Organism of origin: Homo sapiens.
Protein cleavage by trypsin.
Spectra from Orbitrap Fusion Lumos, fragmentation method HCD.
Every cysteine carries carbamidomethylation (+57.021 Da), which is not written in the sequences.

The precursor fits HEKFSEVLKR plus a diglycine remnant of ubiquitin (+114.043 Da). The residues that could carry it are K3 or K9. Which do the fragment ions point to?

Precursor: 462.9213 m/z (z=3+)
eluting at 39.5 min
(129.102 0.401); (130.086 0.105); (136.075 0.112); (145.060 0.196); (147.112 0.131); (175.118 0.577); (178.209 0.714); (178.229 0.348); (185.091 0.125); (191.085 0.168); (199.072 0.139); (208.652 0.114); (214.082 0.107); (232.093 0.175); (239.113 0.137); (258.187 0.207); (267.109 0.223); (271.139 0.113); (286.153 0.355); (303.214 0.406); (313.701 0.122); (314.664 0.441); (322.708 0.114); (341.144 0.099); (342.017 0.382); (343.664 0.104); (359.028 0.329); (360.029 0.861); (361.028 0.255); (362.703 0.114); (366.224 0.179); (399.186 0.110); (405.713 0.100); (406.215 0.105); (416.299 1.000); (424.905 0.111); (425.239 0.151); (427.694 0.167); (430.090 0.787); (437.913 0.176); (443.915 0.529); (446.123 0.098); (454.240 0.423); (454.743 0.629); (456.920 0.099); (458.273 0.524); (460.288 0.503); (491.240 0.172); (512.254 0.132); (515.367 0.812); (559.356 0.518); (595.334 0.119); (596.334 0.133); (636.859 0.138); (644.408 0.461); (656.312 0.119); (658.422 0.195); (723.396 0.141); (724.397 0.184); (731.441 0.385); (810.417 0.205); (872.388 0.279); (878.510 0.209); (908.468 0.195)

Checked against y3 at 416.299, y4 at 515.367 and y5 at 644.408: K3 fits, no fit for K9. It is on K3, making the peptide HEK[GG]FSEVLKR.

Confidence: secure
Annotated peaks:
175.12,y1
303.21,y2
416.30,y3
208.65,y3²⁺
515.37,y4
258.19,y4²⁺
644.41,y5
322.71,y5²⁺
731.44,y6
366.22,y6²⁺
878.51,y7
267.11,b2
656.31,b4
872.39,b6
313.70,y5-H2O²⁺
491.24,b3-H2O
427.69,b6-H2O²⁺
239.11,a2
456.92,precursor-H2O³⁺